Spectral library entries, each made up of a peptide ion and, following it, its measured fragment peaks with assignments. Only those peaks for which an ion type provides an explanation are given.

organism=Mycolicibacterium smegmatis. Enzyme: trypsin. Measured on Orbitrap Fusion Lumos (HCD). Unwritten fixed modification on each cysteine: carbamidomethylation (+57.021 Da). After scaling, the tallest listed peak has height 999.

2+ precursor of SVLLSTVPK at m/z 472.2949
129.1019 : 53 y1-18
159.1121 : 999 a2
187.1069 : 384 b2
199.1795 : 178 internal LL-28
213.1590 : 54 internal VL
226.1541 : 61 y2-18
227.1745 : 50 internal LL
244.1647 : 344 y2
300.1902 : 93 b3
343.2323 : 39 y3
531.3123 : 289 y5
644.3968 : 185 y6
757.4796 : 277 y7
Confidence in the match: 99%